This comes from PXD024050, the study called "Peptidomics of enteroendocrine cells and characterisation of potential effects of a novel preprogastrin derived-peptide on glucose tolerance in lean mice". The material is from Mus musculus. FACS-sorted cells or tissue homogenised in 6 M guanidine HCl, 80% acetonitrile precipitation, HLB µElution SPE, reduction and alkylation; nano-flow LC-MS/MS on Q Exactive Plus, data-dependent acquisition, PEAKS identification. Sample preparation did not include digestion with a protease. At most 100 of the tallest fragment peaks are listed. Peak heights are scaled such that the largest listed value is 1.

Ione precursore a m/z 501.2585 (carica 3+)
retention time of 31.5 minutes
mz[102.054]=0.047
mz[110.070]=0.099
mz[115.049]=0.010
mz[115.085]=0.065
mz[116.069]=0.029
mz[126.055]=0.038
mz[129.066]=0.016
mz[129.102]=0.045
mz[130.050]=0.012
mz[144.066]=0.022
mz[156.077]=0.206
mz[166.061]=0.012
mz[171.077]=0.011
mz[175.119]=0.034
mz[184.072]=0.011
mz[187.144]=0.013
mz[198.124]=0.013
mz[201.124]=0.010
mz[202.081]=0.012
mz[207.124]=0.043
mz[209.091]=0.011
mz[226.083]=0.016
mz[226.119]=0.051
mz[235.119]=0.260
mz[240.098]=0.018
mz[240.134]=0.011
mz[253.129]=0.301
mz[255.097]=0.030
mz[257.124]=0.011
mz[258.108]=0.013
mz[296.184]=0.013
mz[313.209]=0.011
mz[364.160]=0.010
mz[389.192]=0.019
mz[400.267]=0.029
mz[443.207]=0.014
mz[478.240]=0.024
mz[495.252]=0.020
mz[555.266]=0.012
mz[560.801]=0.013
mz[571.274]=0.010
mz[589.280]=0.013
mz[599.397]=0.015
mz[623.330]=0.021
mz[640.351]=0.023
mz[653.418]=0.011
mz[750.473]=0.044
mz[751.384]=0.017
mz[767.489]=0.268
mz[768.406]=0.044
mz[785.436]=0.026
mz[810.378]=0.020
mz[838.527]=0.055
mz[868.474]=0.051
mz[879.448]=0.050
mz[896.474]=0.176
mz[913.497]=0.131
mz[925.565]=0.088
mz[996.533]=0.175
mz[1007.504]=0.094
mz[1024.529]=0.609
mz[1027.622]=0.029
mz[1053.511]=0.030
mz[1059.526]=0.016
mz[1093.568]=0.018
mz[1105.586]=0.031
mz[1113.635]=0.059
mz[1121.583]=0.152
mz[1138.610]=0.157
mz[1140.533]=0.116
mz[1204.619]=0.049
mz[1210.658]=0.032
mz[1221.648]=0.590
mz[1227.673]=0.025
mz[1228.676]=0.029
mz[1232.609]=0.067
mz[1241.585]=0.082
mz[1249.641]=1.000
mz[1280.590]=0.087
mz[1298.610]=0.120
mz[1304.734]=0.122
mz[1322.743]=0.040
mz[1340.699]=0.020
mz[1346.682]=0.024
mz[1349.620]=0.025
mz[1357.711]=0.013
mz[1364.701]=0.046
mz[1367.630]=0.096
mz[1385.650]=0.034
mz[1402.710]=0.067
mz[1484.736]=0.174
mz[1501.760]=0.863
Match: RRPTEQQQPQPH
Match confidence: 99%
PTMs: none; Theoretical neutral mass: 1500.7546 Da; Mass error: -0.6 ppm; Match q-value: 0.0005; Protein: LIM and SH3 domain protein 1 (Lasp1, Q61792); Position in protein: 153-164; Organism: Mus musculus; Neutral mass: 1500.754 Da
Explained peaks: 102.054 is imm. E; 110.070 is imm. H; 156.077 is y1; 235.119 is y2-H2O; 253.129 is y2; 296.184 is b2-NH3; 313.209 is b2; 364.160 is y3-NH3; 478.240 is y4; 495.252 is prec-H2O^3; 623.330 is b5-NH3; 640.351 is b5; 751.384 is b6-NH3; 768.406 is b6; 868.474 is a7; 879.448 is b7-NH3; 896.474 is b7; 996.533 is a8; 1007.504 is b8-NH3; 1024.529 is b8; 1121.583 is b9; 1221.648 is a10; 1232.609 is b10-NH3; 1249.641 is b10; 1346.682 is b11; 1501.760 is prec